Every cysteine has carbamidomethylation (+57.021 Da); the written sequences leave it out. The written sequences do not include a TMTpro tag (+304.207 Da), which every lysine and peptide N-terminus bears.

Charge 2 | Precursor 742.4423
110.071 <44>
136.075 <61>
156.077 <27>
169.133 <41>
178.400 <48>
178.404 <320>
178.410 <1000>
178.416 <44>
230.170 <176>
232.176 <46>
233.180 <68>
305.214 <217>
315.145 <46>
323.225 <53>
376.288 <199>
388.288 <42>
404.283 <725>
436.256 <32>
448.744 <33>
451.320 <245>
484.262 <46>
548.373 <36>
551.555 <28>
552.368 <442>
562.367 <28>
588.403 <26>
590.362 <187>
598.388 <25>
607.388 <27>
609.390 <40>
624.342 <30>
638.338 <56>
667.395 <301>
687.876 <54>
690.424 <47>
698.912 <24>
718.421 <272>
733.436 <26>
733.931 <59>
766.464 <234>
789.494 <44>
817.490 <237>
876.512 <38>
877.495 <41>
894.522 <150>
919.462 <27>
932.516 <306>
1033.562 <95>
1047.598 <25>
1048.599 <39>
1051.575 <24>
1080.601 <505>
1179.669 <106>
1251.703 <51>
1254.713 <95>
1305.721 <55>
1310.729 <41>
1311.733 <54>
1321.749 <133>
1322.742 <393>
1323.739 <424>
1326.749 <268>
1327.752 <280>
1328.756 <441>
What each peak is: whole tag 305.214 | WQ internal 315.145 | a1 376.288 | b1 404.283 | y1 451.320 | y2 552.368 | a2 562.367 | b2 590.362 | y3 667.395 | a3 690.424 | b3 718.421 | precursor-H2O(2+) 733.436 | precursor-NH3(2+) 733.931 | y4 766.464 | a4 789.494 | b4 817.490 | y5-H2O 876.512 | y5-NH3 877.495 | y5 894.522 | b5 932.516 | b6 1033.562 | y6 1080.601
First choice: VWQVDTK (confidence 99%)
Chemical formula: C56[13C]14H112N12[15N]4O18; Calculated monoisotopic mass: 1482.8692 Da; Precursor mass error: +0.6 ppm; Bond coverage: 6 of 6; Protein's organism: Homo sapiens; Neutral mass: 1482.870 Da; Stretches of unproven order: none

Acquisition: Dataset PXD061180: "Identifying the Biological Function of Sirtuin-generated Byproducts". The sample comes from Homo sapiens. HCT116 NP-40 lysates treated 30 min with 1 mM metabolite or water, heated 48-58 °C, soluble fraction pooled, SP3 trypsin/LysC digestion, TMTpro labelling, basic RP fractionation (12 fractions), nanoLC-MS/MS on Orbitrap Fusion Lumos, HCD MS2. Recorded for this sample: strain: HCT116; material: cell lysate; extract: soluble fraction after 48-58 °C heat gradient; multiplexed treatments: water control, O-acetyl-ADP-ribose, ADP-ribose, nicotinamide, NAD, AMP (1 mM each). Enzyme: trypsin. Instrument = Orbitrap Fusion Lumos; fragmentation = HCD.